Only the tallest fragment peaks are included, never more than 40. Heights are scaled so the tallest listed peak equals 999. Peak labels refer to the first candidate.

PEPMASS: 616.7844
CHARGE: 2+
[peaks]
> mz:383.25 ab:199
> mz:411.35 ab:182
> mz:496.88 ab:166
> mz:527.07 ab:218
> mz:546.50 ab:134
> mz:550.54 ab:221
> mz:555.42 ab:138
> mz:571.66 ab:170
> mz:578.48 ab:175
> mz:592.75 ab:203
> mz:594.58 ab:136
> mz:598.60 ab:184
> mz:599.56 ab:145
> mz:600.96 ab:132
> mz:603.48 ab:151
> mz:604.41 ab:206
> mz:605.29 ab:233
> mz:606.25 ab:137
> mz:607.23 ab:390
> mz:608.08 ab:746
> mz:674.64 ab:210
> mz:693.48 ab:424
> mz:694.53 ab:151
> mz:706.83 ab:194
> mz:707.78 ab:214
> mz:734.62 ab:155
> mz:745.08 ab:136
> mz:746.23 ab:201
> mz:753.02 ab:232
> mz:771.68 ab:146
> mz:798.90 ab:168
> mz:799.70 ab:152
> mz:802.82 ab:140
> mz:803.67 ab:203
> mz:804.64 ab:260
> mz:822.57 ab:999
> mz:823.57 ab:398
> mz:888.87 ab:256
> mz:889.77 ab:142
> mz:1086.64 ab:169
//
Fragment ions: {"578.48": "y4+", "693.48": "y5+ +D", "822.57": "y6+ +E", "496.88": "y8++ +AV", "411.35": "b4+", "1086.64": "b9+", "383.25": "a4+", "608.08": "parent-H2O++", "694.53": "y5+ 13C", "823.57": "y6+ 13C"}
Leading candidate: (-17.03)-QEAVEDFFHK, high
Calculated mass: 1231.5510 Da
Backbone bonds with an ion: 5 of 9
Order not shown by the fragments: Q1-E2, A3-V4, F7-H9

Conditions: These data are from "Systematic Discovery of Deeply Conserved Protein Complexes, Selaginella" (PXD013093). The material is from Selaginella moellendorffii. The sample: run type: fraction series; material: green tissue; extract: native protein extract, size exclusion chromatography; fraction: SEC fraction 26. Digestion enzyme: trypsin. Which instrument? Orbitrap Fusion Lumos. Expect fragment mass errors of up to 0.5 m/z.